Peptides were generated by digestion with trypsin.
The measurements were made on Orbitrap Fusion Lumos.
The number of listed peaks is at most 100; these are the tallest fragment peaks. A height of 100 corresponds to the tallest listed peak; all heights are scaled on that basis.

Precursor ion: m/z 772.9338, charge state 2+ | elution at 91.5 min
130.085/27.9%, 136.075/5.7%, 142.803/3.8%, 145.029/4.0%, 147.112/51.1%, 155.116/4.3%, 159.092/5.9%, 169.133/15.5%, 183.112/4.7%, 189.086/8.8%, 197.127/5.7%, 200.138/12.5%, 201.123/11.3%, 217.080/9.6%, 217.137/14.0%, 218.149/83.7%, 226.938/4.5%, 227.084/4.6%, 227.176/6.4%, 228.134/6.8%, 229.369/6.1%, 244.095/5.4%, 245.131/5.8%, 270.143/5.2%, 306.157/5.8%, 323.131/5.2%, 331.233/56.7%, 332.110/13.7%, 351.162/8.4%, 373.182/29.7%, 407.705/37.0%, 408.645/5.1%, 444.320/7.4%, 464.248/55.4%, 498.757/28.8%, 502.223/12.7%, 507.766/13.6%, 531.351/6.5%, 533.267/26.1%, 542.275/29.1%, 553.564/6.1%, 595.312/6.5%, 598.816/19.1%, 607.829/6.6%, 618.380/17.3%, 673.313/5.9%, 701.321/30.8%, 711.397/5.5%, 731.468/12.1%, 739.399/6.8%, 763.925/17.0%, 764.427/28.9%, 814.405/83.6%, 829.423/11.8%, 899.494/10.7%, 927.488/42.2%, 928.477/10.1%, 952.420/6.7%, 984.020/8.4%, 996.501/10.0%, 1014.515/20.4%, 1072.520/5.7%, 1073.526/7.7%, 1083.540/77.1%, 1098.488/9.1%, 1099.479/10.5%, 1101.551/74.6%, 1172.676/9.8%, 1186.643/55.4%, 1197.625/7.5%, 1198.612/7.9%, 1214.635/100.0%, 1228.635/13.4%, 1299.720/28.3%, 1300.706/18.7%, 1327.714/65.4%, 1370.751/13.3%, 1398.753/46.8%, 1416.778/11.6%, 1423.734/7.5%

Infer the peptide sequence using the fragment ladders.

A precursor at m/z 772.9338 with charge 2+ means a neutral mass of 1543.853 Da.

Series: y; read from: C-terminus; start: water plus a proton (19.018):
y1 147.112: +128.094 = K
y2 218.149: +71.037 = A
y3 331.233: +113.084 = L/I
y4 444.320: +113.087 = L/I
y5 531.351: +87.031 = S
y6 618.380: +87.029 = S
y7 731.468: +113.088 = L/I
y 1172.676: +441.208 = a gap (residues unknown)
The gap from the last y ion to the whole peptide (MH+) is 372.18, which corresponds to a gap (residues unknown)

The b series is read from the N-terminus and starts from a proton (1.007):
b 373.182: +372.175 = tentatively W + W
b 502.223: +129.041 = E
b 701.321: +199.098 = maybe A + Q; order not shown
b 814.405: +113.084 = L/I
b 927.488: +113.083 = L/I
b 1014.515: +87.027 = S
b 1101.551: +87.036 = S
b 1214.635: +113.084 = L/I
b 1327.714: +113.079 = L/I
b 1398.753: +71.039 = A
The gap from the last b ion to the whole peptide (MH+, less water) is 128.10, which corresponds to K

Partial sequence: [gap 372.175]E[gap 199.098]LLSSLLAK. L is written for L/I.

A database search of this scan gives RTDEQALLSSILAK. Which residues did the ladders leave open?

The gap of 372.175 is RTD, calculated 372.176.
The gap of 199.098 is QA, calculated 199.096.
Total: 1543.857 Da calculated, 1543.853 Da from the precursor.

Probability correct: 0.99
Ion assignments: {"1214.635": "b11", "218.149": "y2", "814.405": "b7", "1083.540": "b10-H2O", "1101.551": "b10", "1327.714": "b12", "331.233": "y3", "464.248": "b8 2+", "1186.643": "a11", "147.112": "y1", "1398.753": "b13", "927.488": "b8", "407.705": "b7 2+", "701.321": "b6", "373.182": "b3", "542.275": "b10-H2O 2+", "764.427": "precursor-NH3 2+", "498.757": "b9-H2O 2+", "1299.720": "a12", "130.085": "y1-NH3", "1014.515": "b9", "598.816": "b11-H2O 2+", "618.380": "y6", "763.925": "precursor-H2O 2+", "507.766": "b9 2+", "1370.751": "y13-H2O", "502.223": "b4", "200.138": "y2-H2O", "731.468": "y7", "201.123": "y2-NH3", "899.494": "a8", "996.501": "b9-H2O", "1172.676": "y11", "217.080": "int TD", "189.086": "int TD-CO", "444.320": "y4", "607.829": "b11 2+", "531.351": "y5", "227.176": "int LL"}